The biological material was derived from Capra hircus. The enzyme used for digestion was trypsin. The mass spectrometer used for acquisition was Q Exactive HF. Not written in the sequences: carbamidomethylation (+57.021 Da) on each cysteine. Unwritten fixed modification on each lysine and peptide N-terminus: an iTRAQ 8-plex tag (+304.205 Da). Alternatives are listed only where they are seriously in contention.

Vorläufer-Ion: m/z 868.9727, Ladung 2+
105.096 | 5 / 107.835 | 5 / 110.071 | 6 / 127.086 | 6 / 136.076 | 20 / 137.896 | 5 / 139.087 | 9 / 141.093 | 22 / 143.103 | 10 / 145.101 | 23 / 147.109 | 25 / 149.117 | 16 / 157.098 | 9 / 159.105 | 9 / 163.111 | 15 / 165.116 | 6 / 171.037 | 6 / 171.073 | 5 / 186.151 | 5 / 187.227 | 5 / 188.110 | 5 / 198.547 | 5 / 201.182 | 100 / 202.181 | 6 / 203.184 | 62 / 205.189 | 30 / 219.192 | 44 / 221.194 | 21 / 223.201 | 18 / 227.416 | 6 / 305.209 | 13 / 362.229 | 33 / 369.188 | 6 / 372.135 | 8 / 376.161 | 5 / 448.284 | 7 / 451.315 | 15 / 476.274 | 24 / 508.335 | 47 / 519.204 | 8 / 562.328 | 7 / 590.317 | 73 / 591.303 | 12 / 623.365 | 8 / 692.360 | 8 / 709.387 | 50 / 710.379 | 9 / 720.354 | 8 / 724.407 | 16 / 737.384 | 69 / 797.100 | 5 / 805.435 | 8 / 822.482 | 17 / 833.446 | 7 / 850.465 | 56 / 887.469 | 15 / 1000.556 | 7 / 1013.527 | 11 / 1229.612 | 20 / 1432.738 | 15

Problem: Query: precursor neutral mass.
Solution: Neutral mass: 1735.931 Da; formula: (m/z − 1.00728) × 2.

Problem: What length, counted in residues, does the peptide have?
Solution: Residues: 10.

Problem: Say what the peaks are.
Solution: y1 +K at 451.32; y2 +G at 508.34; y3 +N[Deamidated] at 623.37; y4 +T at 724.41; y5 +Y at 887.47; y6 +L at 1000.56; b1 +G at 362.23; b2 +N at 476.27; b3 +N at 590.32; b4 +F at 737.38; b5 +L at 850.47; b6 +Y at 1013.53; b8 +TN[Deamidated] at 1229.61; b4-NH3 at 720.35; b5-NH3 at 833.45; a2 at 448.28; a3 at 562.33; a4 at 709.39; int. NNF at 376.16; immonium Y at 136.08; intact tag at 305.21

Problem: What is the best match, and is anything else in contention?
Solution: {"GNNFLYTN[Deamidated]GK": "99%"}